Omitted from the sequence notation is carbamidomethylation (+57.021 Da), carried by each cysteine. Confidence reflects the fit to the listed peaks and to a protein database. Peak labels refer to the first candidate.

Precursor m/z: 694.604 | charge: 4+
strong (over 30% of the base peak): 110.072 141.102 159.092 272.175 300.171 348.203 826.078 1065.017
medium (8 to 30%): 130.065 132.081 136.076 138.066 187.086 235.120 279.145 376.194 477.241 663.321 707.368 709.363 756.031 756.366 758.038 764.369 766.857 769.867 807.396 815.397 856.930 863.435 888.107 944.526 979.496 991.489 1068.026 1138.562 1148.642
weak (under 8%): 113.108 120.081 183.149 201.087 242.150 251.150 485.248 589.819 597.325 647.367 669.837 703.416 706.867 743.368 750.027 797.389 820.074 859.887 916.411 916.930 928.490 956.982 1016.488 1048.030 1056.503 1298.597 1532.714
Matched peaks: 376.194 (y4); 477.241 (y5); 663.321 (y6); 764.369 (y7); 863.435 (y8); 991.489 (y9); 1138.562 (y10); 1298.597 (y11); 1532.714 (y13); 766.857 (y13 2+); 859.887 (y15 2+); 1016.488 (y18 2+); 1065.017 (y19 2+); 756.031 (y20 3+); 826.078 (y22 3+); 888.107 (y23 3+); 300.171 (b2); 647.367 (b5); 944.526 (b8); 956.982 (b16 2+); 1056.503 (y19-NH3 2+); 1048.030 (b18-H2O 2+); 272.175 (a2); 235.120 (internal HP); 251.150 (internal LH); 348.203 (internal PLH); 597.325 (internal PSLLGE); 110.072 (Imm-H); 120.081 (Imm-F); 159.092 (Imm-W); 756.366 (y20 3+ M+1)
Shortlist:
1. IWPLHPSLLGEPHCFQVTWTGGSR	very strong
PTMs: only the fixed ones | Bonds covered: 16 of 23 | Protein: RAS protein activator like-3 (RASAL3, Q86YV0) | Protein positions: 248-271 | Residues the ladder does not order: P3-L4, S7-L8, G10-E11, P12-H13, G21-R24

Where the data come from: Biological source: Homo sapiens. Recorded for this sample: strain: Jurkat; extract: K-GG peptide immunoprecipitation; method: SILAC triple labelling (light/medium/heavy), basic reversed-phase fractionation; fraction: basic reversed-phase fraction 5. Protein digestion was performed with trypsin. The fragmentation method was HCD.